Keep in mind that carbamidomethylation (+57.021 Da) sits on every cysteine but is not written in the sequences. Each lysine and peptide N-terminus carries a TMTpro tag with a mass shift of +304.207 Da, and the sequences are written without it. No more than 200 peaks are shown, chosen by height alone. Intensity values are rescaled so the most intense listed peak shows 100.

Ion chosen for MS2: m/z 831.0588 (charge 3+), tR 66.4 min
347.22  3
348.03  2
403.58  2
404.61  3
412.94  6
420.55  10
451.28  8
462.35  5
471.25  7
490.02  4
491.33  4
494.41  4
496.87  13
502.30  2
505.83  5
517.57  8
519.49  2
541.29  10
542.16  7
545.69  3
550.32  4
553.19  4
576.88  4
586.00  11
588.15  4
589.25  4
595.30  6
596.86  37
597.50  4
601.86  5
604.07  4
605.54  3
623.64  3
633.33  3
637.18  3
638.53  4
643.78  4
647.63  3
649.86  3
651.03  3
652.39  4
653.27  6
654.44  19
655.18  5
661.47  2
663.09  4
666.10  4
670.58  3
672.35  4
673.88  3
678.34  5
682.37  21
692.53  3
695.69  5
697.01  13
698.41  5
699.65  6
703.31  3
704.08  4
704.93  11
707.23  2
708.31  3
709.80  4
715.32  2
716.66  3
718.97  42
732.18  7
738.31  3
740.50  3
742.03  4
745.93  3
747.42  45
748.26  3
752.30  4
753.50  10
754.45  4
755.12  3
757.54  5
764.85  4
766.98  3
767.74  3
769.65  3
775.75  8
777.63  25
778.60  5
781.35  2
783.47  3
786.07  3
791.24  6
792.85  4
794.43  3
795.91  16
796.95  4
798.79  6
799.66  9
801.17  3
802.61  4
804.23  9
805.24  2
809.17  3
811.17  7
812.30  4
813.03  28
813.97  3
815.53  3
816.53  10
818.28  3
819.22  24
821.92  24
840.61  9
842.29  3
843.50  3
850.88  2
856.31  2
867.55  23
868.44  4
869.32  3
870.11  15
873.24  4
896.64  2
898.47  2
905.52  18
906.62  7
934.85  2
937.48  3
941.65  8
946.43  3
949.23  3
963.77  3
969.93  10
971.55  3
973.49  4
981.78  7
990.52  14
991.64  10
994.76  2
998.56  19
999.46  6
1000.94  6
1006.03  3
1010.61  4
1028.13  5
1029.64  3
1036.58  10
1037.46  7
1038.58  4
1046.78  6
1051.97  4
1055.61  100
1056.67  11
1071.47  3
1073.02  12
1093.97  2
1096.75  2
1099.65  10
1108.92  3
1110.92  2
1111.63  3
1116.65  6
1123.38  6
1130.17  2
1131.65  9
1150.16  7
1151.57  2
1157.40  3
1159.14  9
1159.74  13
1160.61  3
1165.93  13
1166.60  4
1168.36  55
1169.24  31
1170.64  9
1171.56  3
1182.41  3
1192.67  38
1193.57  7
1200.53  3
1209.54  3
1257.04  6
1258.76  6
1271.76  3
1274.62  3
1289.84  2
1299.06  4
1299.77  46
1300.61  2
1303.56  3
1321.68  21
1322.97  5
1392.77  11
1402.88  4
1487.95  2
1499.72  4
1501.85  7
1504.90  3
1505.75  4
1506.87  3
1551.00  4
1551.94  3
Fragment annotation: 494.41 (y4), 682.37 (y6), 753.50 (y7), 867.55 (y8), 998.56 (y9), 1055.61 (y10), 1192.67 (y11), 596.86 (y11^2), 1321.68 (y12), 1392.77 (y13), 697.01 (y13^2), 1036.58 (y19^2), 491.33 (b2), 654.44 (b3), 840.61 (b4), 941.65 (b5), 1099.65 (b7), 1170.64 (b8), 586.00 (b8^2), 1299.77 (b9), 718.97 (b10^2), 747.42 (b11^2), 813.03 (b12^2), 870.11 (b13^2), 905.52 (b14^2), 1073.02 (b17^2), 1159.14 (b19^2), 804.23 (b12-18^2), 990.52 (b16-18^2), 754.45 (y7 isotope), 868.44 (y8 isotope), 1056.67 (y10 isotope), 1171.56 (b8 isotope), 1193.57 (y11 isotope), 1300.61 (b9 isotope)
Call: DAYWTSAAEHGMNASTFTAR - 99%
Chemical formula: C102[13C]7H160N28[15N]2O35S; Precursor mass error: -0.5 ppm; Share of listed intensity explained: 43%; Backbone bonds with an ion: 16 of 19; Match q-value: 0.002; Residues the ladder does not order: S6-A7, S15-T16, T18-A19

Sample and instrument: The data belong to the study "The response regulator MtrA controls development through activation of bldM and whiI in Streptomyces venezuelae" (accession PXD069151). Sample origin: Streptomyces venezuelae. The sample: strain: NRRL B-65442; material: mycelium from agar colonies; time: 5 days; mixed channels: wild type and mtrA deletion, each on MYM agar and R2YE agar; genome: NZ_CP018074.1. Proteolysis: trypsin. Tandem mass spectra were obtained on Orbitrap Eclipse by means of CID fragmentation. Fragment tolerance: 0.5 m/z.